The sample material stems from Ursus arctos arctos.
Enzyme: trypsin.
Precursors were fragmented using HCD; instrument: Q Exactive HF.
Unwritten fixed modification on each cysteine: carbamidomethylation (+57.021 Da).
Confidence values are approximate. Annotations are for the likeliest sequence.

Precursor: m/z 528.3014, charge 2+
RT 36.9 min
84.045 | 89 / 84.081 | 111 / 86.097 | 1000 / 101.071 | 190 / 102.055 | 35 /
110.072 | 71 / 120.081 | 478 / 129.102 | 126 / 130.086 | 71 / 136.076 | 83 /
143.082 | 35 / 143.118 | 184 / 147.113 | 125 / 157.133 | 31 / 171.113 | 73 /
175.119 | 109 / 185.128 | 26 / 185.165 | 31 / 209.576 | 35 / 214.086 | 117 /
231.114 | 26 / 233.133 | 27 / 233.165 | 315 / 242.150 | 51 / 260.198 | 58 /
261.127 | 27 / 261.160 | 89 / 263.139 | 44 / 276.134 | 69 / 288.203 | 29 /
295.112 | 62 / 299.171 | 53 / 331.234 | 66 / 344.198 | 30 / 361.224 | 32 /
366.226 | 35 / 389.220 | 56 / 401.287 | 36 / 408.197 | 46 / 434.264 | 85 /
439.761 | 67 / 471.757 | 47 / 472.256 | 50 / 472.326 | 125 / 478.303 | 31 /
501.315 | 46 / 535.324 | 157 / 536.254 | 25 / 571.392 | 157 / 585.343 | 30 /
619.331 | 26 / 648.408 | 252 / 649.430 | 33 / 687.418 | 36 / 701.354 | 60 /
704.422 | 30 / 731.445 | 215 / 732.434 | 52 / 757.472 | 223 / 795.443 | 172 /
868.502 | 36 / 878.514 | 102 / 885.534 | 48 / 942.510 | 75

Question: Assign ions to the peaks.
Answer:
y1 +K 147.113
y2 +L 260.198
y3 +A 331.234
y4 +F 478.303
y5 +G 535.324
y6 +L 648.408
y7 +M[Oxidation] 795.443
y8 +F 942.510
y8^2+ 471.757
b2 +IF 261.160
b3 +M[Oxidation] 408.197
y1-H2O 129.102
y1-NH3 130.086
y7-CH4SO 731.445
y8-CH4SO 878.514
y8-CH4SO^2+ 439.761
b3-CH4SO 344.198
a2 233.165
internal-LG-CO 143.118
internal-AL-CO 157.133
internal-LG 171.113
internal-AL 185.128
internal-M[Oxidation]L-CO 233.133
internal-M[Oxidation]L 261.127
internal-GFA 276.134
internal-FM[Oxidation] 295.112
internal-LGFA 389.220
immonium K-NH3 84.081
immonium L/I 86.097
immonium F 120.081
y8^2+ isotope 472.256

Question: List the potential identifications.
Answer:
- IFM[Oxidation]LGFALK (confidence 0.99)

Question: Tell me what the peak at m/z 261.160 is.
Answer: m/z 261.160 is assigned as b2, that is, the first 2 residues (IF), charge 1+.

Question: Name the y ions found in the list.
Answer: y1, y2, y3, y4, y5, y6, y7 and y8.